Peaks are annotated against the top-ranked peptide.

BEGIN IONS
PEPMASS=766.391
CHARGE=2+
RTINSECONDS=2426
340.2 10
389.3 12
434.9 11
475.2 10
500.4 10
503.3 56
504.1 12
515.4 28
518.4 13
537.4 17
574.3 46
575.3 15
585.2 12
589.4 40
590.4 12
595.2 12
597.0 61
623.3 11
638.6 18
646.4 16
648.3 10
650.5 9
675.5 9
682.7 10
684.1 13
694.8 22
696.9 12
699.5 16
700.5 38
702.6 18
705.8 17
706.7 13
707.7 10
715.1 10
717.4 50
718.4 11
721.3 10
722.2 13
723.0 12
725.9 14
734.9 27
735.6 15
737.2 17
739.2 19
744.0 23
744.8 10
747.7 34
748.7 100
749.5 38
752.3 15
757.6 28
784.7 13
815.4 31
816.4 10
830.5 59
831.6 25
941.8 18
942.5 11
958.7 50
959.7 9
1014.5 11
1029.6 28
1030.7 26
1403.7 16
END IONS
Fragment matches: 389.3 is y3 +NKK; 518.4 is y4 +E; 589.4 is y5 +A; 717.4 is y6 +Q; 830.5 is y7 +I; 958.7 is y8 +Q; 1029.6 is y9 +A; 515.4 is y9++; 597.0 is y10++ +Y; 646.4 is y11++ +V; 340.2 is b3 +[Gln->pyro-Glu]-QEV; 503.3 is b4 +Y; 574.3 is b5 +A; 815.4 is b7 +QI; 1014.5 is b9 +QA; 500.4 is y4-H2O; 699.5 is y6-H2O; 757.6 is precursor-H2O++; 504.1 is b4 13C; 575.3 is b5 13C; 590.4 is y5 13C; 718.4 is y6 13C; 816.4 is b7 13C; 831.6 is y7 13C; 959.7 is y8 13C
What it could be:
  [Gln->pyro-Glu]-QEVYAQIQAENKK, probability 99%
Mods: cyclisation to pyroglutamate on the N-terminus | Monoisotopic mass: 1530.7678 Da | Backbone bonds with an ion: 9 of 12 | Observed mass: 1530.767 Da | Residues the ladder does not order: Q1-E2, N11-K13

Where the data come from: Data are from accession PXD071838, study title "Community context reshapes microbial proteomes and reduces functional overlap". enzyme=trypsin. Frag. method: CID. Low-resolution MS/MS; allow 0.5 m/z on fragment masses.